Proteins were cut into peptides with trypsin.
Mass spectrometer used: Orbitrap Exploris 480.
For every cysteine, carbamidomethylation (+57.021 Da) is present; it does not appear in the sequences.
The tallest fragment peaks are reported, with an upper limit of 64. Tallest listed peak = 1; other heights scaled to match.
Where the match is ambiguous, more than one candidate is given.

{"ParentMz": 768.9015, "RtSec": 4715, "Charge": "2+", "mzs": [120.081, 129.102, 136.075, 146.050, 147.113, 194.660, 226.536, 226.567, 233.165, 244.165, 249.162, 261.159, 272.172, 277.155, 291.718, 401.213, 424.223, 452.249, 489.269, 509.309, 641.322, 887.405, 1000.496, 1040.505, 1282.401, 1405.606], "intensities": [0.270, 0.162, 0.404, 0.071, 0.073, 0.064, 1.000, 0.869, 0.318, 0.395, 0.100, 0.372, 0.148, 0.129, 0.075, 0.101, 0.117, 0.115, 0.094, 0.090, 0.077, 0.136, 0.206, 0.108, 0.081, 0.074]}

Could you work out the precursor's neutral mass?
It comes to 1535.788 Da, via (m/z − 1.00728) × 2.

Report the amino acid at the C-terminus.
Lysine (K).

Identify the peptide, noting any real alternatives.
FIYLLNADEVDPK
Probability: 99%

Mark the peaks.
imm(F) = 120.08 | y1-H2O = 129.10 | imm(Y) = 136.08 | y1 = 147.11 | a2 = 233.17 | y2 = 244.17 | internal IY-CO = 249.16 | b2 = 261.16 | internal IY = 277.16 | b3 = 424.22 | y8 = 887.41 | y9 = 1000.50

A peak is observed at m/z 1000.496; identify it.
m/z 1000.496 represents y9, namely the last 9 residues (LNADEVDPK), charge 1+.

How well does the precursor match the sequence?
A theoretical m/z of 768.9009 puts the error at +0.8 ppm.

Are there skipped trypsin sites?
No site was missed.